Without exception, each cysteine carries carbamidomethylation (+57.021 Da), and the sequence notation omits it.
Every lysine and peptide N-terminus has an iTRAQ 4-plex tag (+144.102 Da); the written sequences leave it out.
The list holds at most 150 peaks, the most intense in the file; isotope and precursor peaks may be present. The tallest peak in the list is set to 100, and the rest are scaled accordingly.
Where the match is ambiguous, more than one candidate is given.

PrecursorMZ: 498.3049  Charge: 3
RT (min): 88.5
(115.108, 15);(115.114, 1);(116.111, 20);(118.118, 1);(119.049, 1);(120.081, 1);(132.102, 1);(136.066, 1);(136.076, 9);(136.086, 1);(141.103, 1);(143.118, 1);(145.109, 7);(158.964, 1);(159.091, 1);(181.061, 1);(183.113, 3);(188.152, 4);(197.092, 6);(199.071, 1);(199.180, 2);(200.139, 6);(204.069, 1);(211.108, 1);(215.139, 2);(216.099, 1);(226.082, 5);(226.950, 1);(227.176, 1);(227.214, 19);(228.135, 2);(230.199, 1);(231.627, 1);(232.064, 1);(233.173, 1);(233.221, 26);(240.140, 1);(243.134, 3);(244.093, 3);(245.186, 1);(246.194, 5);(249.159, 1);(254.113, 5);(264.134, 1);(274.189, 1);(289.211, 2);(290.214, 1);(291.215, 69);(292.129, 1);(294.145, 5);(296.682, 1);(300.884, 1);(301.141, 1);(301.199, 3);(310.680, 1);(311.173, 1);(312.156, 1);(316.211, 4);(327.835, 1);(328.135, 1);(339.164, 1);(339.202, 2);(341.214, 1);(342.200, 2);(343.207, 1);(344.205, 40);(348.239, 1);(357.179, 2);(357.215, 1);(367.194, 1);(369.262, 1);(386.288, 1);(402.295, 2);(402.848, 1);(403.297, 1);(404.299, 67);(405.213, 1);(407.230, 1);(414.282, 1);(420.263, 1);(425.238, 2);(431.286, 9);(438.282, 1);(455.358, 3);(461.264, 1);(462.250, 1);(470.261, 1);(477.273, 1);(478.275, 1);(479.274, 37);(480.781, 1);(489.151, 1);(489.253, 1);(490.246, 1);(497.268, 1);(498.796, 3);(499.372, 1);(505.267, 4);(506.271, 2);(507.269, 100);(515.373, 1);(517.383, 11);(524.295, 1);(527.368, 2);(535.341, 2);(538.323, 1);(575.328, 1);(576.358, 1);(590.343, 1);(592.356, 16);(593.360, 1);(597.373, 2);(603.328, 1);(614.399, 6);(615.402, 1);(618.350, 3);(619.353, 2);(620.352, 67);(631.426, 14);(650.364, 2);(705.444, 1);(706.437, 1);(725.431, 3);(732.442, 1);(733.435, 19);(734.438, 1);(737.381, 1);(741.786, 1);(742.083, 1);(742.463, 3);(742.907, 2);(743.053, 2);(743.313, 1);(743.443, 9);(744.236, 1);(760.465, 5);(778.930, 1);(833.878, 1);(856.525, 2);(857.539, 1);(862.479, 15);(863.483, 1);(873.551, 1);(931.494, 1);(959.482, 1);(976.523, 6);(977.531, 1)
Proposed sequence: AQYLLENLLK [almost certain, 99%]
Precursor mass error: +1.6 ppm; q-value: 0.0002; Stretches of unproven order: A1-Q2
Assignments: 291.215 y1 +K, 404.299 y2 +L, 517.383 y3 +L, 631.426 y4 +N, 760.465 y5 +E, 873.551 y6 +L, 344.205 b2 +AQ, 507.269 b3 +Y, 620.352 b4 +L, 733.435 b5 +L, 862.479 b6 +E, 976.523 b7 +N, 274.189 y1-NH3, 386.288 y2-H2O, 499.372 y3-H2O, 614.399 y4-NH3, 742.463 y5-H2O, 743.443 y5-NH3, 856.525 y6-NH3, 489.253 b3-H2O, 490.246 b3-NH3, 603.328 b4-NH3, 188.152 a1, 479.274 a3, 592.356 a4, 705.444 a5, 199.180 int. LL-CO, 200.139 int. NL-CO, 215.139 int. LE-CO, 216.099 int. EN-CO, 226.082 int. EN-H2O, 227.176 int. LL, 228.135 int. NL, 243.134 int. LE, 244.093 int. EN, 264.134 int. QY-CO, 292.129 int. QY, 339.164 int. LEN-H2O, 357.179 int. LEN, 405.213 int. QYL, 470.261 int. LLEN, 136.076 immonium Y, 145.109 whole tag, 115.108 reporter, 115.114 reporter, 116.111 reporter, 593.360 a4 M+1, 615.402 y4-NH3 M+1, 734.438 b5 M+1, 863.483 b6 M+1, 977.531 b7 M+1

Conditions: The origin of the sample is Neisseria gonorrhoeae. Sample details: material: cells; medium: GC agar; time: 20 h growth; extract: whole-cell lysate, tryptic peptides; itraq channels: reference strain ATCC 49226 (114) and three cephalosporin-resistant clinical isolates (115, 116, 117). Proteins were cut into peptides with trypsin. Mass spectrometer used: Q Exactive.